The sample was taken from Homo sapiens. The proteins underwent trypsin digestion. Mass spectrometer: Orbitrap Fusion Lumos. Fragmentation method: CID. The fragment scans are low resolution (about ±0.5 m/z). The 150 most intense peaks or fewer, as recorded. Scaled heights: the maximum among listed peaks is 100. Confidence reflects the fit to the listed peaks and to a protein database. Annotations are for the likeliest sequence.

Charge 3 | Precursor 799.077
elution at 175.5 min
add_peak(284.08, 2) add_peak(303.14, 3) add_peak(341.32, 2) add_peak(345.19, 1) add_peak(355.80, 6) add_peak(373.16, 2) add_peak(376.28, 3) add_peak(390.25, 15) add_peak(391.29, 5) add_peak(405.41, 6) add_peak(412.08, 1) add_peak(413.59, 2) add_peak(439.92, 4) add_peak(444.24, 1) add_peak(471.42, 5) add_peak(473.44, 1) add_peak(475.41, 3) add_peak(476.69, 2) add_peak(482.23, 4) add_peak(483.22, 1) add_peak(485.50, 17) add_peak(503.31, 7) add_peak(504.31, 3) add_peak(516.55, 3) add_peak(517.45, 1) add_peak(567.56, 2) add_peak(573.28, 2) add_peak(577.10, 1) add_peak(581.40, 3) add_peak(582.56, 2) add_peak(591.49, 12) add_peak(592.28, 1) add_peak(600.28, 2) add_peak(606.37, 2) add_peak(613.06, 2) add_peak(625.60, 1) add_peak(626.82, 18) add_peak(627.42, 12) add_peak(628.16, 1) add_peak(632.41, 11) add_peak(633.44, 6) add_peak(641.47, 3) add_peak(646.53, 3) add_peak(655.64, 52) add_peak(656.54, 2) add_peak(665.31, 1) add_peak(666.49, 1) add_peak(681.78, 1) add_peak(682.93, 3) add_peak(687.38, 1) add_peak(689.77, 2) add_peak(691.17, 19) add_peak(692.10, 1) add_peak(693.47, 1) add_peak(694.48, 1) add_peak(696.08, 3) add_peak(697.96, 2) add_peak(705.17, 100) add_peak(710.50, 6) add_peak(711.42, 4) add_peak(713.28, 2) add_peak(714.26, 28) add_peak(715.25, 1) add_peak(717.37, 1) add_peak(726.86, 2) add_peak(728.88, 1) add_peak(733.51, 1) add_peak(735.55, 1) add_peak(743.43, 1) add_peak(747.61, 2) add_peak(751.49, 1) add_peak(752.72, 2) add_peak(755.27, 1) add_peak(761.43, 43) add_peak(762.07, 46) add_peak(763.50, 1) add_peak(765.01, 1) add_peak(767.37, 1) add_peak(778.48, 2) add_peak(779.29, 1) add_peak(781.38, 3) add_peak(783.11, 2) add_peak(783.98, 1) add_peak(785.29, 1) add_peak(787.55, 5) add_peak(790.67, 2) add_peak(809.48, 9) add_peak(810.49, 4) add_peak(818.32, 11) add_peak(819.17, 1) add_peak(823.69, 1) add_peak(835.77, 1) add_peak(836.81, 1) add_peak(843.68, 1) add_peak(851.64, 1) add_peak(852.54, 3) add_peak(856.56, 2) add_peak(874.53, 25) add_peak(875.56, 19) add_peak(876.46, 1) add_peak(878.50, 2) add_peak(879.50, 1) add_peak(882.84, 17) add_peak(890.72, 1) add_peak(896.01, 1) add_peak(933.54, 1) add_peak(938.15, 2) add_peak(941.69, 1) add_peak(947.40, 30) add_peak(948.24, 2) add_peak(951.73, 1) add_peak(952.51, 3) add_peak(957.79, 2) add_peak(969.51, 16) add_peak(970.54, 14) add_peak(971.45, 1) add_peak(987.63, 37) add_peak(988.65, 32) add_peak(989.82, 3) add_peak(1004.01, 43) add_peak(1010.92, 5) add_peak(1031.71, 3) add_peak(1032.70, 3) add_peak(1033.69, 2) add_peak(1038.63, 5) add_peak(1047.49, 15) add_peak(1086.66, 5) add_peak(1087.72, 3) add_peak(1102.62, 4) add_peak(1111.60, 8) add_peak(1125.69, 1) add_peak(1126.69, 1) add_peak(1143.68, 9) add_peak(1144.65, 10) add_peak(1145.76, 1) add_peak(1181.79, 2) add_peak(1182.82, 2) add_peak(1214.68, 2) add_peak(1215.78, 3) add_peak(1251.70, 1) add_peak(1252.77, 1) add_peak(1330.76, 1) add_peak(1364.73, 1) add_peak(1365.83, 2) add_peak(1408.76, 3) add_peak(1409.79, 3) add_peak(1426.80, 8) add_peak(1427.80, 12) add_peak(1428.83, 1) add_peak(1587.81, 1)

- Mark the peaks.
  y(2)+	303.14
b(4)++	355.80
y(3)+	390.25
y(3)+ iso1	391.29
b(5)++	405.41
b(2)+	482.23
b(2)+ iso1	483.22
b(6)++	485.50
y(4)+	503.31
y(4)+ iso1	504.31
b(3)+	581.40
b(8)++	591.49
b(9)++	626.82
y(5)+	632.41
y(5)+ iso1	633.44
b(10)++	655.64
b(11)++	705.17
b(4)+	710.50
b(4)+ iso1	711.42
y(13)++	714.26
y(6)+	761.43
b(5)+	809.48
b(5)+ iso1	810.49
b(13)++	818.32
y(7)+	874.53
b(14)++	882.84
b(15)++	947.40
b(6)+	969.51
y(8)+	987.63
b(16)++	1004.01
b(17)++	1047.49
y(9)+	1086.66
y(9)+ iso1	1087.72
y(10)+	1143.68
b(11)+	1408.76
y(13)-NH3+	1409.79
y(13)+	1426.80

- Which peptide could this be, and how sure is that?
  1) (+229.16)-DHVEVC(+57.02)PDAGVIIEELSQR, near certain